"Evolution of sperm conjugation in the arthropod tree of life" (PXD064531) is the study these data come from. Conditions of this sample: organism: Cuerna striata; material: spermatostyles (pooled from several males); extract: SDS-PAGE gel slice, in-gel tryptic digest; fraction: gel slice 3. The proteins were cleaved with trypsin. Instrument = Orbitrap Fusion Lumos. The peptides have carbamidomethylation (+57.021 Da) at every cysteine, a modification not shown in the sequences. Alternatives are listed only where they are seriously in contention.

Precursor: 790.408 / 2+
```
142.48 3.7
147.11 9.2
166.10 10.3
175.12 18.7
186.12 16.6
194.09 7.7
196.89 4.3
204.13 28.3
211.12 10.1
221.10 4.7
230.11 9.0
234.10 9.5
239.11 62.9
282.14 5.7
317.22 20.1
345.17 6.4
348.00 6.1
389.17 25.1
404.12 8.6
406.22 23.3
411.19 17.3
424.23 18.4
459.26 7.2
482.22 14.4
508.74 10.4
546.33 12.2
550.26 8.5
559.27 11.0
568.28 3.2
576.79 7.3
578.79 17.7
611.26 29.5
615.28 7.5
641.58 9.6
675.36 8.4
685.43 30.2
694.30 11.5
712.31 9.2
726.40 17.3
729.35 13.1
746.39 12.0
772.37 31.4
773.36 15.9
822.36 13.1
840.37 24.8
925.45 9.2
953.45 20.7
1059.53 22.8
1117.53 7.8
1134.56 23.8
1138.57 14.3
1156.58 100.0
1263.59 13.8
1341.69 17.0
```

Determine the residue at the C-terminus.
K = lysine.

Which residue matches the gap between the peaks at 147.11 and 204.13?
With a residue mass of 57.02, glycine (G) matches the gap of 57.02.

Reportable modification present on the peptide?
No reportable modification.

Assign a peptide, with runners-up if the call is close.
1. HTGKPPSEAETQIGK | high, 99%

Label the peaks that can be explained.
y1	147.11
y2-H2O	186.12
y2	204.13
a2	211.12
b2-H2O	221.10
internal TQ	230.11
b2	239.11
internal PPS	282.14
y3	317.22
b4-H2O	406.22
internal PPSE	411.19
b4	424.23
internal PPSEA	482.22
b10-H2O++	508.74
y5	546.33
b11-H2O++	559.27
b11++	568.28
y11++	578.79
internal PPSEAE	611.26
y6	675.36
y7	746.39
y10	1059.53
b11-H2O	1117.53
y11-H2O	1138.57
y11	1156.58
b12	1263.59
y13	1341.69

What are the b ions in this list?
b2, b4, b11 and b12.

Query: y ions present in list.
y1, y2, y3, y5, y6, y7, y10, y11 and y13.

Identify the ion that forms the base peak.
The peak at m/z 1156.58 is the ion y11, which here means the last 11 residues (PPSEAETQIGK), charge 1+.